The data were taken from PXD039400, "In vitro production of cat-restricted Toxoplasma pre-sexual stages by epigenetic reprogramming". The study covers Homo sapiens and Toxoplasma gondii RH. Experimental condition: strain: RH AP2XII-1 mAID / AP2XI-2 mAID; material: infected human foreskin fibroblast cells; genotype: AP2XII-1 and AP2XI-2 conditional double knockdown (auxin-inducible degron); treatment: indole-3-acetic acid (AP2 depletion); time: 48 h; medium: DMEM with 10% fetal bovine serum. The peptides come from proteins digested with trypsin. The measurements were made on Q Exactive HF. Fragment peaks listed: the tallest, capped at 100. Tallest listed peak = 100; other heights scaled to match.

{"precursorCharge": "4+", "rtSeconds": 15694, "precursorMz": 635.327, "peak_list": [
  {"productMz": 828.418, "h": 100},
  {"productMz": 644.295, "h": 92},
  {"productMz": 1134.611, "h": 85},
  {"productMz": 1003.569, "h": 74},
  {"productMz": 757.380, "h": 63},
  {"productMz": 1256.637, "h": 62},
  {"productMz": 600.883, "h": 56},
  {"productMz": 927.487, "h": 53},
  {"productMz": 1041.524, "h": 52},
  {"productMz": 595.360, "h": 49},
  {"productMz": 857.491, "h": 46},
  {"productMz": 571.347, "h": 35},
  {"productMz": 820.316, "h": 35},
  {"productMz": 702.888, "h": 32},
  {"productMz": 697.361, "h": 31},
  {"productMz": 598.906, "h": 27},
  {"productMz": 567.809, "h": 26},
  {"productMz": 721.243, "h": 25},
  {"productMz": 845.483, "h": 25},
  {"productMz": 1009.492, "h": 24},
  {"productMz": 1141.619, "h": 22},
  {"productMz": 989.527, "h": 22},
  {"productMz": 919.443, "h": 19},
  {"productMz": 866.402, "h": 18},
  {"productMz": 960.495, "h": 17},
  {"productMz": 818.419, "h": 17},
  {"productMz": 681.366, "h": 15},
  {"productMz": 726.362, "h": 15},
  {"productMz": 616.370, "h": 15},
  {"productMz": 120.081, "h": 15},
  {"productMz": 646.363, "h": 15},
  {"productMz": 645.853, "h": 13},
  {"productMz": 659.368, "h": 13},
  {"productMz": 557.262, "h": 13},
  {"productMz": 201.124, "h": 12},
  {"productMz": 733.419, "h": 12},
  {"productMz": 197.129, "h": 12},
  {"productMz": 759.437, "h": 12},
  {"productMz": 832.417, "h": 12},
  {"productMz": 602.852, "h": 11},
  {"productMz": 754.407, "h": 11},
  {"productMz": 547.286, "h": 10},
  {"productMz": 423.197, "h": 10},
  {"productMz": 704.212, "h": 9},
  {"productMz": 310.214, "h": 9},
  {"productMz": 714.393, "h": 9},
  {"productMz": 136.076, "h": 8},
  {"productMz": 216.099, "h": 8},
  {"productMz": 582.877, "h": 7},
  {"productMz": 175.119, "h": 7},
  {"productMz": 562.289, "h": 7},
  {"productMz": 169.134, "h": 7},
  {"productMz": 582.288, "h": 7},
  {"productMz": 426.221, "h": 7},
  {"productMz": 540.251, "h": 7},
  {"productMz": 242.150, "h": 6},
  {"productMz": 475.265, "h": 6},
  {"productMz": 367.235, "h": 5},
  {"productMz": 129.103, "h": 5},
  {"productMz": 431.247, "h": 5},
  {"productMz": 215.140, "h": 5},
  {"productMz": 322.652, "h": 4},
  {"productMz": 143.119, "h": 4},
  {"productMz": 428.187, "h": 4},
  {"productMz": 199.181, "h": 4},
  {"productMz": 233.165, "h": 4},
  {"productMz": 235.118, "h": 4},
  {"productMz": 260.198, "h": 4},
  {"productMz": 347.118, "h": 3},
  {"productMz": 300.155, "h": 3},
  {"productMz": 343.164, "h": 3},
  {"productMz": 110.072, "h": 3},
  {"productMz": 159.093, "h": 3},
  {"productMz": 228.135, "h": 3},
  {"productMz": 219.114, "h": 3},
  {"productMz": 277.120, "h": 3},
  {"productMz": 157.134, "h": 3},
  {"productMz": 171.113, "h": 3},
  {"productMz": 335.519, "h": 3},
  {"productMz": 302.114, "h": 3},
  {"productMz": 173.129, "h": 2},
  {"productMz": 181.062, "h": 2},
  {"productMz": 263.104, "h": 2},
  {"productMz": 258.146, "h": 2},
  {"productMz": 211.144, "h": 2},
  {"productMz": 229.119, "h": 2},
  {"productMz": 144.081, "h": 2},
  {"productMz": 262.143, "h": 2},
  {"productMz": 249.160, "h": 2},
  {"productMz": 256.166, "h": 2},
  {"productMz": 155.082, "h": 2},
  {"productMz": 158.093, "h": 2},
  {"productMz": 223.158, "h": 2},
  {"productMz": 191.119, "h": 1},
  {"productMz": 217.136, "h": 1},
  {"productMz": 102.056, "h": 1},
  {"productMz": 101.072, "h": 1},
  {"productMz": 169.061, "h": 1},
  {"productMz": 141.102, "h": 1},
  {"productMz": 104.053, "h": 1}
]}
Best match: AGISQFDAIELHDTLVALSMNHR
Chance of being right: 0.99
Mods: none
Chemical formula: C110H176N32O35S
Theoretical neutral mass: 2537.2697 Da
Share of listed intensity explained: 36%
Backbone bonds with an ion: 13 of 22
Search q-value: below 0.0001
Protein match: Uncharacterized protein (BN1205_002140, B6KHH9)
Protein's organism: Toxoplasma gondii
Precursor neutral mass: 2537.279 Da
Order taken from the database: A1-I3, S4-Q5, F6-I9, E10-L11, T14-L15, N21-H22
Ions assigned: 101.072 is a2, 102.056 is immonium E, 104.053 is immonium M, 110.072 is immonium H, 120.081 is immonium F, 158.093 is y1-NH3, 175.119 is y1, 242.150 is b3, 258.146 is int GIS, 300.155 is int DAI, 322.652 is y5²⁺, 426.221 is y3, 557.262 is y4, 644.295 is y5, 697.361 is y12²⁺, 757.380 is y6, 818.419 is y14²⁺, 828.418 is y7, 927.487 is y8, 1041.524 is y18²⁺, 1141.619 is y10, 1256.637 is y11
Apparently also in the isolation window: SSGDMENVPVLLGVMGTLHPHTLK, charge 4, m/z 633.83; its peaks: 260.198 is y2, 347.118 is b4, 595.360 is y5, 721.243 is b7, 820.316 is b8, 1003.569 is y9, 1134.611 is y10